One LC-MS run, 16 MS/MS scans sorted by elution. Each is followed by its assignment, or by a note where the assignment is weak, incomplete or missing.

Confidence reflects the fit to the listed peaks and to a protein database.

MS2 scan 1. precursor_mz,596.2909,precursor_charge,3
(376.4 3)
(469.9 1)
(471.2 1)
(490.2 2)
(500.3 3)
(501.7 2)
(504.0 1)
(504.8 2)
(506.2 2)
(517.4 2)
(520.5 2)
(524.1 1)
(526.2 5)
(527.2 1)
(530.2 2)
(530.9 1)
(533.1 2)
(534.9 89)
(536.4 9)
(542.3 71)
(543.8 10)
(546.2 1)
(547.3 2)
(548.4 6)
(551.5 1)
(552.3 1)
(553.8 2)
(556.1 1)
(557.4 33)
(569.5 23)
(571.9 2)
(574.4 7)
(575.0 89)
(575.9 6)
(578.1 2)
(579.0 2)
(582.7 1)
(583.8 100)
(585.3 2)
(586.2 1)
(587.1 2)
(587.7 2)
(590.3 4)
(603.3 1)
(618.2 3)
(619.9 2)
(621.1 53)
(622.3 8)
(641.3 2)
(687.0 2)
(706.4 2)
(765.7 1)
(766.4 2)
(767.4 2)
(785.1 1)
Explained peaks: 490.2 y2, 618.2 y3, 583.8 y7^2, 641.3 y8^2, 506.2 b2, 621.1 b3, 501.7 b6^2, 536.4 b7-H3PO4^2, 534.9 y7-H3PO4^2 or y6^2, 622.3 b3 isotope
Likeliest peptide: [TMT6plex]-M[Oxidation]EDPQRS[Phospho]QNK[TMT6plex] (0.99)
Modified residues: a TMT 6/10/11-plex tag on the N-terminus, oxidation on M1, phosphorylation on S7 and a TMT 6/10/11-plex tag on K10
Monoisotopic mass: 1785.8486 Da
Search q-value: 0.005
Order taken from the database: M1-E2, P4-R6, N9-K10

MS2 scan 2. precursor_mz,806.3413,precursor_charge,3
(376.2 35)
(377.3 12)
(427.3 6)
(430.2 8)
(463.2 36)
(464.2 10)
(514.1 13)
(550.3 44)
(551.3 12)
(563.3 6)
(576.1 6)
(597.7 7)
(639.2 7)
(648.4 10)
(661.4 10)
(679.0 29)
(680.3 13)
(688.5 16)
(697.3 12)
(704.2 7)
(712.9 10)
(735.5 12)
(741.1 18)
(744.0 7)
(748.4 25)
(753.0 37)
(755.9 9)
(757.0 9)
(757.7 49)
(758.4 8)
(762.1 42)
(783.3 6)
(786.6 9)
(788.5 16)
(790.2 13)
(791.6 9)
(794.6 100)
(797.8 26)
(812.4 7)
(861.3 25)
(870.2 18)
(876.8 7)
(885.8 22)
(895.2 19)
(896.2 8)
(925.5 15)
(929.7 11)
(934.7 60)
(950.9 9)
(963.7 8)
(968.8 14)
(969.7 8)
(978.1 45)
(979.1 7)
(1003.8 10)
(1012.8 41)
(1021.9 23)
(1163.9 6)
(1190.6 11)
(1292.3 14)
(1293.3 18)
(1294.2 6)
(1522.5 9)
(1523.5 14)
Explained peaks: 376.2 y1, 463.2 y2, 550.3 y3, 563.3 y8^2, 950.9 y14^2, 430.2 b2, 1292.3 b9, 697.3 b10^2, 1522.5 b11, 762.1 b11^2, 934.7 b14^2, 978.1 b15^2, 661.4 y4-H2O, 597.7 b9-H3PO4^2, 648.4 b10-H3PO4^2, 712.9 b11-H3PO4^2, 753.0 b11-H2O^2, 968.8 b15-H2O^2, 377.3 y1 isotope, 464.2 y2 isotope, 551.3 y3 isotope
Likeliest peptide: [TMT6plex]-AESC[Carbamidomethyl]GS[Phospho]FDETESEESSK[TMT6plex] (0.80) or [TMT6plex]-AES[Phospho]C[Carbamidomethyl]GSFDETESEESSK[TMT6plex] (0.15)
The peaks do not settle the modification site.

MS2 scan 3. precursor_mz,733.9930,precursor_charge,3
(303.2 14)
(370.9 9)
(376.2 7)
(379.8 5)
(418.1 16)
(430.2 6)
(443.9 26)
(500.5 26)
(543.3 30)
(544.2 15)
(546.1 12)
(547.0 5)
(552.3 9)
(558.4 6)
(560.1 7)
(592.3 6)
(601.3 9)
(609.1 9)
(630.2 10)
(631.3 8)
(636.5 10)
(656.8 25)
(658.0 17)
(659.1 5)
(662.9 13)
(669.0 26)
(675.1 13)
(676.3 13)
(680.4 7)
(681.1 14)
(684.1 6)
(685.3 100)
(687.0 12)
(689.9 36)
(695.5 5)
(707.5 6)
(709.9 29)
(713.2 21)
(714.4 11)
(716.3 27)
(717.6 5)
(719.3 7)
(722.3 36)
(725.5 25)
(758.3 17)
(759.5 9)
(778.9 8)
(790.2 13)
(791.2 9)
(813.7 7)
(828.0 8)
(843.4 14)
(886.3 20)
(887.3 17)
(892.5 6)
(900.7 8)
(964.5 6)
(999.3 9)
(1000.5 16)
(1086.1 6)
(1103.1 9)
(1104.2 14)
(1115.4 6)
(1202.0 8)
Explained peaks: 303.2 y2, 418.1 y3, 546.1 y4, 675.1 y5, 790.2 y6, 1086.1 y8, 601.3 y9^2, 430.2 b2, 543.3 b3, 630.2 b4, 758.3 b5, 886.3 b6, 999.3 b7, 828.0 b12^2, 552.3 y9-H3PO4^2, 656.8 b10-H3PO4^2, 778.9 b12-H3PO4^2, 964.5 b15-H3PO4^2, 547.0 y4 isotope
Likeliest peptide: [TMT6plex]-EALSQQLDS[Phospho]EDEQDQR (0.99)
Modified residues: a TMT 6/10/11-plex tag on the N-terminus and phosphorylation on S9
Monoisotopic mass: 2198.9532 Da
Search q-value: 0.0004
Order taken from the database: E1-A2, S9-E10, Q15-R16

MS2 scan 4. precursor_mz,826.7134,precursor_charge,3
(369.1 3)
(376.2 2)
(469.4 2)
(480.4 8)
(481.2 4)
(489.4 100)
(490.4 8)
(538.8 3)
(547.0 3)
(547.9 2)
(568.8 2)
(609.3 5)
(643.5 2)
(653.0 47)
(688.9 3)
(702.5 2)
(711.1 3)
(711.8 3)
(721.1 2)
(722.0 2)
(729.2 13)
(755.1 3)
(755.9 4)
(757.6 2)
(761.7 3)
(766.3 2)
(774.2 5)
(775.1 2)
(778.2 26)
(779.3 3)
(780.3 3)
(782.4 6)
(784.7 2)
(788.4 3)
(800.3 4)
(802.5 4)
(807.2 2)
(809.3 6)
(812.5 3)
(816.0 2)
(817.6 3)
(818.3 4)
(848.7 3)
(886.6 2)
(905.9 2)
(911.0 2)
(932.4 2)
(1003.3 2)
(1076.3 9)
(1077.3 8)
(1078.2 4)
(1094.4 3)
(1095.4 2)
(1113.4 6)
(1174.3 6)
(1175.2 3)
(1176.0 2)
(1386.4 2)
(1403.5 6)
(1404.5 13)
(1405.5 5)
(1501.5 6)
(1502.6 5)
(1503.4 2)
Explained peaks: 609.3 y5, 489.4 y8^2, 547.0 y9^2, 653.0 y11^2, 905.9 y15^2, 1386.4 b9, 1501.5 b10, 1076.3 b7-H3PO4, 538.8 b7-H3PO4^2, 1403.5 b10-H3PO4, 702.5 b10-H3PO4^2, 886.6 b13-H3PO4^2, 369.1 a1, 1502.6 b10 isotope
Likeliest peptide: [TMT6plex]-S[Phospho]RDDLYDPDDPRDLPHSR (0.85)
Modified residues: a TMT 6/10/11-plex tag on the N-terminus and phosphorylation on S1
Monoisotopic mass: 2477.1175 Da
Order taken from the database: S1-D3, D4-D7, P8-D9, P11-D13, L14-R18

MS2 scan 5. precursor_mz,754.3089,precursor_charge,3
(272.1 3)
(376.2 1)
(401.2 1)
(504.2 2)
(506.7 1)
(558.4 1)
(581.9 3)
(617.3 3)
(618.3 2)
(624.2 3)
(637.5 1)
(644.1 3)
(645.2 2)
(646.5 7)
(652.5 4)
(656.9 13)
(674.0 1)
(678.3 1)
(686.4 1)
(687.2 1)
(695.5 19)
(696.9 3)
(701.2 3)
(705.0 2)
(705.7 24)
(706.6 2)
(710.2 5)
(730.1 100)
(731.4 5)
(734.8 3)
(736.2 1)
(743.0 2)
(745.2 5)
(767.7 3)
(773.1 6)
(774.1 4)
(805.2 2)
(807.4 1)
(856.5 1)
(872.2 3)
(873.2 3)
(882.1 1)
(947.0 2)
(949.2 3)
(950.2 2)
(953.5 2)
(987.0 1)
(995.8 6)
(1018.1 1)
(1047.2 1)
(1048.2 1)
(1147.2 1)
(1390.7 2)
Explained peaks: 272.1 y2, 644.1 y5, 773.1 y6, 872.2 y7, 581.9 b9-H3PO4^2, 695.5 b10^2 or b11-H3PO4^2, 645.2 y5 isotope
Likeliest peptide: [TMT6plex]-EFGDGS[Phospho]DENEVEDQEPR (0.90)
Modified residues: a TMT 6/10/11-plex tag on the N-terminus and phosphorylation on S6
Monoisotopic mass: 2259.9008 Da
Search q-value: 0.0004
Order taken from the database: E1-E10, D13-E15, P16-R17

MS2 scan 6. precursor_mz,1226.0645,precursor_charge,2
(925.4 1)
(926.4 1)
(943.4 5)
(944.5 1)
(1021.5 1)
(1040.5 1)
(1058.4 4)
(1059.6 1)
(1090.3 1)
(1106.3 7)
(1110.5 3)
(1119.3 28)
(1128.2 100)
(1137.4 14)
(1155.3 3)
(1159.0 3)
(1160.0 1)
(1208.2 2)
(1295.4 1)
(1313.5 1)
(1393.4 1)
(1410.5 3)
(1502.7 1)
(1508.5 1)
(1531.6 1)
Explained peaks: 943.4 y9, 1058.4 y10, 1393.4 b9, 1508.5 b10, 1295.4 b9-H3PO4, 1410.5 b10-H3PO4, 944.5 y9 isotope, 1059.6 y10 isotope
Likeliest peptide: [TMT6plex]-S[Phospho]RTS[Phospho]VQTEDDQLIAGQSAR (0.35) or [TMT6plex]-SRT[Phospho]S[Phospho]VQTEDDQLIAGQSAR (0.20) or [TMT6plex]-S[Phospho]RT[Phospho]SVQTEDDQLIAGQSAR (0.15) or [TMT6plex]-SRTS[Phospho]VQT[Phospho]EDDQLIAGQSAR (0.10)
The peaks do not settle the modification site.

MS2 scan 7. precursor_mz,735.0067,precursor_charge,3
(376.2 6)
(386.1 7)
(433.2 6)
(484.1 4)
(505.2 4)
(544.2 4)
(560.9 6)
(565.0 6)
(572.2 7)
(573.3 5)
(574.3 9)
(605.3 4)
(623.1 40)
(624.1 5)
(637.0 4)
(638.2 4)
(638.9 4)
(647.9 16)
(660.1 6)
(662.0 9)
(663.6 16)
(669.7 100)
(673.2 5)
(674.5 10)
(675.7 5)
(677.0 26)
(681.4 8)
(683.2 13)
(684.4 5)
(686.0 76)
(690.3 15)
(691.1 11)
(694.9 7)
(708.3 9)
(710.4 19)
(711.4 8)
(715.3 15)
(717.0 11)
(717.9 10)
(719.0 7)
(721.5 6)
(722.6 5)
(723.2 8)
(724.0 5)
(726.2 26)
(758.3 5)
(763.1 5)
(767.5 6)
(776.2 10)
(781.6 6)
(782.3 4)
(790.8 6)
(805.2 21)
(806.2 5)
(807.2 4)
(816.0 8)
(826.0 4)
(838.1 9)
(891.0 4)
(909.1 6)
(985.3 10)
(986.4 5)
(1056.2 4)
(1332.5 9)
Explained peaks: 623.1 y5, 376.2 y6^2, 838.1 y7, 909.1 y8, 1056.2 y9, 805.2 b6, 647.9 b11^2, 683.2 b12^2, 790.8 b14^2, 686.0 y14-H3PO4^2, 674.5 b12-H2O^2, 574.3 b4 or b10^2, 624.1 y5 isotope, 806.2 b6 isotope
Likeliest peptide: [TMT6plex]-LSGSC[Carbamidomethyl]APSTGFASQPSS[Phospho]PR (0.70) or [TMT6plex]-LSGSC[Carbamidomethyl]APSTGFASQPS[Phospho]SPR (0.20)
The peaks do not settle the modification site.

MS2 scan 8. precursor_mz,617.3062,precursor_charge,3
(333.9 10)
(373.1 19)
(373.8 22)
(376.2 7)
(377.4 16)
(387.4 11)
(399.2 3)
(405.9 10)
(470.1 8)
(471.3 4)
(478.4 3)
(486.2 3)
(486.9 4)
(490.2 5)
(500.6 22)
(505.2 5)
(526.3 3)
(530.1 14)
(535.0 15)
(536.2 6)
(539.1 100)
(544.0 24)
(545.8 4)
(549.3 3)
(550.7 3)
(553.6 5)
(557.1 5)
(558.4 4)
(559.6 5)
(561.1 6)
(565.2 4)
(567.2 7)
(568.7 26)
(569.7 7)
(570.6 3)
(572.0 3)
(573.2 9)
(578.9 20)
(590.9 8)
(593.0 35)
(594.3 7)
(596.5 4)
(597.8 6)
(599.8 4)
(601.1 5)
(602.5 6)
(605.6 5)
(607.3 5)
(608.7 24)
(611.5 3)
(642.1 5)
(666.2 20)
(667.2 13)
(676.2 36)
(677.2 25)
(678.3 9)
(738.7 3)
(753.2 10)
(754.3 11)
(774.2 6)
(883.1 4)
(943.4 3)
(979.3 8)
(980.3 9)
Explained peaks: 470.1 y4, 666.2 y6, 753.2 y7, 377.4 y7^2, 979.3 y9, 490.2 y9^2, 539.1 y10^2, 754.3 y13^2, 774.2 b4, 676.2 b4-H3PO4, 500.6 b7-H3PO4^2, 544.0 b8-H3PO4^2, 565.2 a3, 593.0 b8^2 or b3
Likeliest peptide: [TMT6plex]-ISYT[Phospho]PPESPVASHR (0.70) or [TMT6plex]-IS[Phospho]YTPPESPVASHR (0.25)
The peaks do not settle the modification site.

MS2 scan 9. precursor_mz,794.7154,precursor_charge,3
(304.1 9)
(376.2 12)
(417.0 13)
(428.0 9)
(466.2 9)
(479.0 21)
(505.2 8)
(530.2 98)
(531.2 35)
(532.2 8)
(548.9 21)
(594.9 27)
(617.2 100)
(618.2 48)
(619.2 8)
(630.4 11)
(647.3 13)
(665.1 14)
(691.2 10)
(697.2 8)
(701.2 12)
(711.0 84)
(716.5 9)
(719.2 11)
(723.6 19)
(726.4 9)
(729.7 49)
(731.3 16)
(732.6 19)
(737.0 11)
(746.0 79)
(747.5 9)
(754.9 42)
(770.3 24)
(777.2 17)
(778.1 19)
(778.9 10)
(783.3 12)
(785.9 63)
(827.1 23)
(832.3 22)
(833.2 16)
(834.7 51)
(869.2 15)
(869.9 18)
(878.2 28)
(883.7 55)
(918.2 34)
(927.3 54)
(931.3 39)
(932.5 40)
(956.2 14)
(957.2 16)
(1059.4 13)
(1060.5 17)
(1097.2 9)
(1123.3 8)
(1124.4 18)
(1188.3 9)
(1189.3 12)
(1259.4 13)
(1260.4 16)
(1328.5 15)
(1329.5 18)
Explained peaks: 304.1 y2, 530.2 y4, 617.2 y5, 956.2 y8, 1123.3 y9, 726.4 y12^2, 719.2 b5, 931.3 b7, 1059.4 b8, 594.9 b9^2, 1259.4 b10, 630.4 b10^2, 827.1 b13^2, 883.7 b14^2, 927.3 b15^2, 548.9 y10-H3PO4^2, 783.3 y14-H3PO4^2, 701.2 b5-H2O, 778.1 b13-H3PO4^2, 691.2 a5, 832.3 b6 or y14^2
Likeliest peptide: [TMT6plex]-ETASTLVQEAS[Phospho]PELSPEER (0.99)
Modified residues: a TMT 6/10/11-plex tag on the N-terminus and phosphorylation on S11
Monoisotopic mass: 2381.1202 Da
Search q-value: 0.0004
Order taken from the database: E1-T5, L6-V7, P12-E13, P16-E17, E18-R19

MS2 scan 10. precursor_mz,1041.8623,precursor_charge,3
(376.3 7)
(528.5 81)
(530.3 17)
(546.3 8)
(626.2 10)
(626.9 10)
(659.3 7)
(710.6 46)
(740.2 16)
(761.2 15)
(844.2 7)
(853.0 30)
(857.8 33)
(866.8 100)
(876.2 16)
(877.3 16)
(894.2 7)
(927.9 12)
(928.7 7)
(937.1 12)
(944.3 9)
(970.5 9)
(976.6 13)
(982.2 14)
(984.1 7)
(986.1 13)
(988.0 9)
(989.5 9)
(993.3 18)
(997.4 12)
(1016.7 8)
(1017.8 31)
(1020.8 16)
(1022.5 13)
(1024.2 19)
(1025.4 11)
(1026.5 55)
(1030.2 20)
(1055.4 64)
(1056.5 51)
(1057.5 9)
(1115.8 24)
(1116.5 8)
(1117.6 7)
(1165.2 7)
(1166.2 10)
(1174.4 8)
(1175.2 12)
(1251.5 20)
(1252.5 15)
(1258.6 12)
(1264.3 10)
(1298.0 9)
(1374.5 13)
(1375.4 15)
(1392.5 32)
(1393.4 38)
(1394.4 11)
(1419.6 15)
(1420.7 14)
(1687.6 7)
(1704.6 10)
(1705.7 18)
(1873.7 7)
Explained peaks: 376.3 y1, 546.3 y3, 1055.4 y8, 528.5 y8^2, 1251.5 y10, 626.2 y10^2, 1419.6 y12, 710.6 y12^2, 761.2 y13^2, 866.8 y15^2, 1115.8 y20^2, 1166.2 y21^2, 1258.6 y23^2, 894.2 b6, 1264.3 b10, 1392.5 b11, 1704.6 b14, 853.0 b14^2, 937.1 b16^2, 876.2 b6-H2O, 1375.4 b11-NH3, 1687.6 b14-NH3, 927.9 b16-H2O^2, 976.6 b17-H2O^2, 986.1 b18-H3PO4^2, 1030.2 b8-H2O or y18-NH3^2, 1374.5 b25^2 or b11-H2O, 1056.5 y8 isotope, 1252.5 y10 isotope, 1420.7 y12 isotope
Likeliest peptide: [TMT6plex]-TPT[Phospho]PSTPGDTQPNTPAPVPPAEDGIK[TMT6plex] (0.55) or [TMT6plex]-T[Phospho]PTPSTPGDTQPNTPAPVPPAEDGIK[TMT6plex] (0.25)
The peaks do not settle the modification site.

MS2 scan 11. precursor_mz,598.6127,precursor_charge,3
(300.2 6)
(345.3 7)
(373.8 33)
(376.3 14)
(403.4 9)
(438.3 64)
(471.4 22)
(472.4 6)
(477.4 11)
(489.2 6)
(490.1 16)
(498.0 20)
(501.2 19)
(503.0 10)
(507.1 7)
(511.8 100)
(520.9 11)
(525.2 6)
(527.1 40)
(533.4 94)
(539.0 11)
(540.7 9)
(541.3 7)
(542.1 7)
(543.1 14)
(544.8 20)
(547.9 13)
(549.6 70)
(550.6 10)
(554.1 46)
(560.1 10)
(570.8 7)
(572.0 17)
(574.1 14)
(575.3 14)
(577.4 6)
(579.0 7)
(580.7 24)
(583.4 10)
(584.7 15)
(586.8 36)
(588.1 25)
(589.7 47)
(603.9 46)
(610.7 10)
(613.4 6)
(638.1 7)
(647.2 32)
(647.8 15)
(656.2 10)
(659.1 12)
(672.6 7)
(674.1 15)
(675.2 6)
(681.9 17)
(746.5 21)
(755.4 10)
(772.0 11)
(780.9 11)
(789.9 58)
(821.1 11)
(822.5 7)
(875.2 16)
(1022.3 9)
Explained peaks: 501.2 y4, 588.1 y5, 659.1 y6, 471.4 b3, 300.2 b4^2, 746.5 b5, 373.8 b5^2, 511.8 b7^2, 603.9 b9^2, 647.2 b10^2, 755.4 b12^2, 503.0 b7-H2O^2, 681.9 b11-H2O^2, 789.9 b13-H3PO4^2, 472.4 b3 isotope
Likeliest peptide: [TMT6plex]-AAVQM[Oxidation]EFLASSES[Phospho]V (0.75) or [TMT6plex]-AAVQM[Oxidation]EFLASS[Phospho]ESV (0.10)
The peaks do not settle the modification site.

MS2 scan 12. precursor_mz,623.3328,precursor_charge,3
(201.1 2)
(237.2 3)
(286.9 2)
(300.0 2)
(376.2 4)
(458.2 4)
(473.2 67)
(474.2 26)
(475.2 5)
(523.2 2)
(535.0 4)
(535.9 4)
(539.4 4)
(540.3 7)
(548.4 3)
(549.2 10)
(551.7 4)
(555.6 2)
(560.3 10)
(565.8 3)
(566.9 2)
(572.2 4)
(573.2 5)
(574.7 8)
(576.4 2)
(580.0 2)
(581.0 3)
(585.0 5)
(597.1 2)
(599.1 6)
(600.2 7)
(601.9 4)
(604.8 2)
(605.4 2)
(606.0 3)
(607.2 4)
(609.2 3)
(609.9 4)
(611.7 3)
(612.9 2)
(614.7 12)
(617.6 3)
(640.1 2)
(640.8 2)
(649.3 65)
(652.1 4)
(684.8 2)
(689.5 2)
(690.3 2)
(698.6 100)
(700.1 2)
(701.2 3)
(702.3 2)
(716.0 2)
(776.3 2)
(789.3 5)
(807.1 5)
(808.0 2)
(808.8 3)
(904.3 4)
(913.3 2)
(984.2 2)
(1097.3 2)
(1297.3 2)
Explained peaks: 376.2 y1, 473.2 y2, 237.2 y2^2, 549.2 b8^2, 698.6 b11^2, 539.4 b3-H2O, 649.3 b10^2 or b11-H3PO4^2, 474.2 y2 isotope
Likeliest peptide: [TMT6plex]-LVDSDGS[Phospho]LAEVPK[TMT6plex] (0.85) or [TMT6plex]-LVDS[Phospho]DGSLAEVPK[TMT6plex] (0.10)
The peaks do not settle the modification site.
Modified residues: a TMT 6/10/11-plex tag on the N-terminus, phosphorylation on S7 and a TMT 6/10/11-plex tag on K13
Monoisotopic mass: 1866.9746 Da
Order taken from the database: L1-L8, A9-V11

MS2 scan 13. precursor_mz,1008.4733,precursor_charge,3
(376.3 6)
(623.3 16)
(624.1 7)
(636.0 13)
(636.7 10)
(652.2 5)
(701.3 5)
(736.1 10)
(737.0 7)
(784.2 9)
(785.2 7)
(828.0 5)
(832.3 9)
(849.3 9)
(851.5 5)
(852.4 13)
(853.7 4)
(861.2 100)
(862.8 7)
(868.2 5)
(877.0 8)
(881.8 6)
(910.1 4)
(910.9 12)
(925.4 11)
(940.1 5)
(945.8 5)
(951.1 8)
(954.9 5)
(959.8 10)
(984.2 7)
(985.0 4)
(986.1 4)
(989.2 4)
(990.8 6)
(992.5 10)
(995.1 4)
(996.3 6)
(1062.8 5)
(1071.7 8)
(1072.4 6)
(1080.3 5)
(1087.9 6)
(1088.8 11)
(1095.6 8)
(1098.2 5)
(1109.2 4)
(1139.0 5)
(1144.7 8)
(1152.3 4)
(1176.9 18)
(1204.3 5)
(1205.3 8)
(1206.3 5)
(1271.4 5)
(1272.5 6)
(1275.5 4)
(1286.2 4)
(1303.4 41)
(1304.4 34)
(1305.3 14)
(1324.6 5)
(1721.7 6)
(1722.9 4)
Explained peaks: 623.3 y3, 736.1 y4, 849.3 y5, 861.2 y13^2, 701.3 b4, 1204.3 b8, 1303.4 b9, 959.8 b15^2, 1087.9 b17^2, 832.3 y5-NH3, 784.2 b5-H3PO4, 1205.3 b9-H3PO4, 881.8 b14-H3PO4^2, 1095.6 b18-H3PO4^2, 910.9 y14^2 or b15-H3PO4^2, 624.1 y3 isotope, 1206.3 b9-H3PO4 isotope, 1304.4 b9 isotope
Likeliest peptide: [TMT6plex]-QLDDT[Phospho]PPQVPDDDDGQELLC[Carbamidomethyl]SK[TMT6plex] (0.90)
Modified residues: a TMT 6/10/11-plex tag on the N-terminus, phosphorylation on T5, carbamidomethylation on C20 and a TMT 6/10/11-plex tag on K22
Monoisotopic mass: 3022.3884 Da
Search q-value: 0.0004
Order taken from the database: Q1-D4, T5-Q8, P10-G15, Q16-E17, C20-K22

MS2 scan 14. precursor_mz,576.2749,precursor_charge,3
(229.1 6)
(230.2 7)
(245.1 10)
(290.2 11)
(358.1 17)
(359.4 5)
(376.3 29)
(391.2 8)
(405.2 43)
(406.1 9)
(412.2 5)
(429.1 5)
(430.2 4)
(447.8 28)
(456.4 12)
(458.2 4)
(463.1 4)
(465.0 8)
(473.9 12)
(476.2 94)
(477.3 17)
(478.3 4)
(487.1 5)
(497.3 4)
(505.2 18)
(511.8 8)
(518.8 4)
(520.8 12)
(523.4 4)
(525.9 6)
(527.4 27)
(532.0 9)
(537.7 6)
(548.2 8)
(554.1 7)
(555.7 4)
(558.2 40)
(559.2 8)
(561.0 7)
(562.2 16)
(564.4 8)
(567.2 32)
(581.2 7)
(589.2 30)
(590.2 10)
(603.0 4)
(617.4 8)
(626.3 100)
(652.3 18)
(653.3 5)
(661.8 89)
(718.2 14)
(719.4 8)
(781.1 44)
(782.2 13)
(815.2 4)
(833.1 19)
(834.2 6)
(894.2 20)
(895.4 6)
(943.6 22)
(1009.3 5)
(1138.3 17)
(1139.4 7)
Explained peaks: 290.2 y2, 405.2 y3, 476.2 y4, 589.2 y5, 718.2 y6, 833.1 y7, 473.9 y8^2, 581.2 b3, 652.3 b4, 781.1 b5, 894.2 b6, 447.8 b6^2, 1009.3 b7, 505.2 b7^2, 1138.3 b8, 626.3 b9^2, 661.8 b10^2, 719.4 b11^2, 458.2 y4-H2O, 815.2 y7-H2O, 412.2 b2-H3PO4, 554.1 b4-H3PO4, 456.4 b7-H3PO4^2, 520.8 b8-H3PO4^2, 617.4 b9-H2O^2, 406.1 y3 isotope, 477.3 y4 isotope, 590.2 y5 isotope, 653.3 b4 isotope, 782.2 b5 isotope, 834.2 y7 isotope, 895.4 b6 isotope, 1139.4 b8 isotope
Likeliest peptide: [TMT6plex]-S[Phospho]IAAELDELADDR (0.99)
Modified residues: a TMT 6/10/11-plex tag on the N-terminus and phosphorylation on S1
Monoisotopic mass: 1725.8025 Da
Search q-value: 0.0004
Order taken from the database: S1-A3, D12-R13

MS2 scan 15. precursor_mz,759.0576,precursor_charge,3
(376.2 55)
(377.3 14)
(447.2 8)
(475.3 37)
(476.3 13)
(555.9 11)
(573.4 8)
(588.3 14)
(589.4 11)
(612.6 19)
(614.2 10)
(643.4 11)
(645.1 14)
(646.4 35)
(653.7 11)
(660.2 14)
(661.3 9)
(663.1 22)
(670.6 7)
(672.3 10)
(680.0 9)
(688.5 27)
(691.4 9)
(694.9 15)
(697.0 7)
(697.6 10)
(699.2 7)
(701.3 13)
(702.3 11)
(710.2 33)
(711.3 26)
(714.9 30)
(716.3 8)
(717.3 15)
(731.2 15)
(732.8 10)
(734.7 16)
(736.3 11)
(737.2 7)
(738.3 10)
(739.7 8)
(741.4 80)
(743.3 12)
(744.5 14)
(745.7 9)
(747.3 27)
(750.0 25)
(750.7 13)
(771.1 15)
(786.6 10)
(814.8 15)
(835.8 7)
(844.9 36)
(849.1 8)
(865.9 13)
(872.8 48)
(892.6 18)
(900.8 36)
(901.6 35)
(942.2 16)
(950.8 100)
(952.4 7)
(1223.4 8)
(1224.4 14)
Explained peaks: 376.2 y1, 475.3 y2, 588.3 y3, 717.3 y4, 688.5 y10^2, 646.4 b4, 555.9 b8^2, 1223.4 b9, 612.6 b9^2, 663.1 b10^2, 900.8 b14^2, 950.8 b15^2, 716.3 b5-NH3, 377.3 y1 isotope, 476.3 y2 isotope
Likeliest peptide: [TMT6plex]-DGDESS[Phospho]PILTSFELVK[TMT6plex] (0.85) or [TMT6plex]-DGDES[Phospho]SPILTSFELVK[TMT6plex] (0.10)
The peaks do not settle the modification site.
Modified residues: a TMT 6/10/11-plex tag on the N-terminus, phosphorylation on S6 and a TMT 6/10/11-plex tag on K16
Monoisotopic mass: 2274.1438 Da
Order taken from the database: D1-E4, S5-S6, P7-I8, S11-F12

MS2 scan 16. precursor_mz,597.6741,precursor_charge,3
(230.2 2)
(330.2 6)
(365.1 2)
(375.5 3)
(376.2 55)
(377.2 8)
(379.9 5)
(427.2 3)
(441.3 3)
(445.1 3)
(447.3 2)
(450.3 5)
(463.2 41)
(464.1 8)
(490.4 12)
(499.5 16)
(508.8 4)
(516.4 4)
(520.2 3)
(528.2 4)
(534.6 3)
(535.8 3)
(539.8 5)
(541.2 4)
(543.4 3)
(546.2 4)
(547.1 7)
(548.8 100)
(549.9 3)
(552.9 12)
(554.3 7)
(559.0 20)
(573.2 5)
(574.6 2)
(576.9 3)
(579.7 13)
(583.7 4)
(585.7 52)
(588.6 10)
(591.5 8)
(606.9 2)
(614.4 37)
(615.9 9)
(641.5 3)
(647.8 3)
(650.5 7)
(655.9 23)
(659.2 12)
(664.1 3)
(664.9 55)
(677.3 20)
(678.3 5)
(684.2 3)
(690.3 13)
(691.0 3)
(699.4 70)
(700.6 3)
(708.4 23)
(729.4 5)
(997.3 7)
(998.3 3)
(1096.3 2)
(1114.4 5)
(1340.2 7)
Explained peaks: 376.2 y1, 463.2 y2, 677.3 y4, 490.4 b2, 1114.4 b8, 614.4 b9^2, 664.9 b10^2, 543.4 b3-H2O, 729.4 b5-H3PO4, 499.5 b7-H2O^2, 548.8 b8-H2O^2, 655.9 b10-H2O^2, 615.9 y9^2 or b10-H3PO4^2, 659.2 b11-H3PO4^2 or y11-H3PO4^2, 708.4 b11^2 or y11^2, 591.5 parent-H2O^3, 464.1 y2 isotope, 678.3 y4 isotope
Likeliest peptide: [TMT6plex]-FLAS[Phospho]VSTVLTSK[TMT6plex] (0.30) or [TMT6plex]-FIAS[Phospho]VSTVLTSK[TMT6plex] (0.30) or [TMT6plex]-FLASVS[Phospho]TVLTSK[TMT6plex] (0.25) or [TMT6plex]-FLASVST[Phospho]VLTSK[TMT6plex] (0.05)

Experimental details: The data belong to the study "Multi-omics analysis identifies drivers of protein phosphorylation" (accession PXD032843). organism=Mus musculus. Urea lysis, reduction/alkylation, Lys-C/trypsin digestion, TMT16plex (heart, kidney) or TMT11plex (liver) labelling with pooled reference channel, Fe-NTA phosphopeptide enrichment; nanoLC on Orbitrap Eclipse/Lumos, SPS-MS3, FAIMS. Recorded for this sample: strain: Collaborative Cross strains (mixed in multiplex); material: liver; treatment: fasted 6 hours; extract: Fe-NTA phosphopeptide enrichment; multiplexed samples: male and female mice of 58 Collaborative Cross strains plus pooled reference. Protease: trypsin. How were the ions fragmented? By CID. MS2 resolution: low (0.5 m/z tolerance).